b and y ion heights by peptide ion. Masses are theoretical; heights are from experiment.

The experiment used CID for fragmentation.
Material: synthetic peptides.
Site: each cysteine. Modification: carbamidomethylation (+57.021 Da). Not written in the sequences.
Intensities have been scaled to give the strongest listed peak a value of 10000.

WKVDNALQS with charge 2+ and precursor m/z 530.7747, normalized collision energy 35
[234.108] 2236 "y2" / [315.182] 1974 "b2" / [347.193] 789 "y3" / [357.682] 395 "b6 2+" /
[414.250] 2236 "b3" / [418.230] 658 "y4" / [437.735] 395 "y8 2+" / [478.253] 10000 "b8 2+" /
[643.320] 1053 "b5" / [714.357] 1578 "b6" / [746.368] 1710 "y7" / [827.441] 6313 "b7" /
[874.463] 132 "y8" / [955.500] 789 "b8"

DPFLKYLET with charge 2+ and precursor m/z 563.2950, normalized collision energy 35
[213.087] 1538 "b2" / [249.108] 1154 "y2" / [360.155] 5000 "b3" / [362.192] 1538 "y3" /
[439.245] 769 "b7 2+" / [457.255] 5000 "y7 2+" / [473.239] 5386 "b4" / [503.766] 7310 "b8 2+" /
[505.781] 3076 "y8 2+" / [525.255] 1538 "y4" / [601.334] 1154 "b5" / [653.350] 6538 "y5" /
[764.398] 769 "b6" / [766.435] 4231 "y6" / [877.482] 5771 "b7" / [913.503] 1923 "y7" /
[1006.524] 10000 "b8"

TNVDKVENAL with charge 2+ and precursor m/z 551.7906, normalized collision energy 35
[203.139] 1000 "y2" / [216.098] 3301 "b2" / [315.166] 1700 "b3" / [317.182] 1000 "y3" /
[329.182] 200 "b6 2+" / [393.703] 400 "b7 2+" / [430.193] 900 "b4" / [444.245] 500 "y8 2+" /
[446.225] 800 "y4" / [450.725] 500 "b8 2+" / [486.243] 10000 "b9 2+" / [501.267] 300 "y9 2+" /
[545.293] 300 "y5" / [558.288] 400 "b5" / [657.357] 1600 "b6" / [673.388] 700 "y6" /
[786.399] 2100 "b7" / [788.415] 4600 "y7" / [887.483] 4600 "y8" / [900.442] 1200 "b8" /
[971.479] 1300 "b9"